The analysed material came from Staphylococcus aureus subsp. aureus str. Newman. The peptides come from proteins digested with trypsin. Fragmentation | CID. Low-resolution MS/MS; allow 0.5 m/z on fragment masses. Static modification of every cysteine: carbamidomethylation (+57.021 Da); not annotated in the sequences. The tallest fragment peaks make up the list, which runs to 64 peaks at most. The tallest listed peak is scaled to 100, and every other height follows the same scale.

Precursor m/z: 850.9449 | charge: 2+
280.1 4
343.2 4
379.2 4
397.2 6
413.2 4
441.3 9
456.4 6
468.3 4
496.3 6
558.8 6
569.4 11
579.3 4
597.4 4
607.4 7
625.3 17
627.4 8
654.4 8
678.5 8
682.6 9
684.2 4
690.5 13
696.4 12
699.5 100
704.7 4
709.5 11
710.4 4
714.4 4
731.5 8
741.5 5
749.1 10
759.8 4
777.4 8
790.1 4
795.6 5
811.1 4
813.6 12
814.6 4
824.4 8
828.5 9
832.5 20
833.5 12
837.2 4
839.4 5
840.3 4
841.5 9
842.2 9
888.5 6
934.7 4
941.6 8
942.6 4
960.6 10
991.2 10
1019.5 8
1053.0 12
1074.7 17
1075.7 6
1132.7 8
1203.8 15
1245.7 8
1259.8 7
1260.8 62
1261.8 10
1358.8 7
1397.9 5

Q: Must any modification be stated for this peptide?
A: Yes, specifically a heavy SILAC label on R15.

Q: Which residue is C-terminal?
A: R = arginine.

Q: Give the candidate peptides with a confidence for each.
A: FGVHGENFMILLASR[Label:13C(6)15N(4)]
P(correct): 0.99

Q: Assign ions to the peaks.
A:
  699.5 y(12)++
  1260.8 y(11)
  1074.7 y(9)
  1203.8 y(10)
  690.5 y(12)-H2O++
  813.6 y(7)
  569.4 y(5)
  1261.8 y(11) iso1
  960.6 y(8)
  749.1 y(13)++
  842.2 p-H2O++
  682.6 y(6)
  441.3 b(4)
  777.4 y(14)++
  1245.7 b(11)
  627.4 b(6)
  1019.5 b(9)
  1132.7 b(10)
  1358.8 b(12)
  456.4 y(4)
  888.5 b(8)
  1075.7 y(9) iso1
  1397.9 y(12)
  795.6 y(7)-H2O
  741.5 b(7)
  343.2 y(3)
  814.6 y(7) iso1
  413.2 a(4)

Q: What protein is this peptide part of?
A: Small ribosomal subunit protein uS4 (rpsD, A6QHQ3), residues 79 to 93.